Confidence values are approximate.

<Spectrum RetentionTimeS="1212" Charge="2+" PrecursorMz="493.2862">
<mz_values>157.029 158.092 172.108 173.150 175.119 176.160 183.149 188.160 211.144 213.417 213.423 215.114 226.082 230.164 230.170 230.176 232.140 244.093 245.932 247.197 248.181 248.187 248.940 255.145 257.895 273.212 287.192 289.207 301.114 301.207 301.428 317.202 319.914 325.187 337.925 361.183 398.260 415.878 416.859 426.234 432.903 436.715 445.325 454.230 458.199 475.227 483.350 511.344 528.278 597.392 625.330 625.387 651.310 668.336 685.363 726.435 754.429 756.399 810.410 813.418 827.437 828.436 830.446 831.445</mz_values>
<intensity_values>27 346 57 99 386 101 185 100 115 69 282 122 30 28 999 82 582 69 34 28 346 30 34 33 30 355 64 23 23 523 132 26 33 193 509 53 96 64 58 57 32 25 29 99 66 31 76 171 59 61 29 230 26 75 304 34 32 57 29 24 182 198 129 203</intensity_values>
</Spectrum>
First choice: (+229.16)-APLNEGR (confident, 99%)
Mods: a TMT 6/10/11-plex tag on the N-terminus
Mass error: +2.3 ppm
Matched intensity: 56%
Backbone bonds with an ion: 6 of 6
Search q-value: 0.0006
From protein: Protein KHNYN (Khnyn, Q80U38)
Protein positions: 222-228
Organism: Mus musculus
Order not fixed by the main ion series: none
Marked peaks: y1-NH3 at 158.092, y1 at 175.119, y2-NH3 at 215.114, intact tag at 230.170, y2 at 232.140, a1 at 273.212, internal-NEG at 301.114, b1 at 301.207, internal-PLN at 325.187, y3 at 361.183, b2 at 398.260, internal-PLNE at 454.230, y4-NH3 at 458.199, y4 at 475.227, a3 at 483.350, b3 at 511.344, a4 at 597.392, b4 at 625.387, y6-NH3 at 668.336, y6 at 685.363, a5 at 726.435, b5 at 754.429

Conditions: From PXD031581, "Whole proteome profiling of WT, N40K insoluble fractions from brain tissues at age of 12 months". Sample organism: Mus musculus. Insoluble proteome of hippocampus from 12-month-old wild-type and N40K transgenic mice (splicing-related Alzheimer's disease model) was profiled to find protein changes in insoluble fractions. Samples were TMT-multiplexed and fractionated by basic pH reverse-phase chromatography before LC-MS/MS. Conditions of this sample: run type: fraction series; material: hippocampus; time: 12 months of age; extract: RIPA-insoluble fraction (8 M urea, 2% SDS); tmt mix: wild type and N40K transgenic; fraction: 32. The protease here was trypsin. MS2 spectra: HCD, acquired on Q Exactive HF.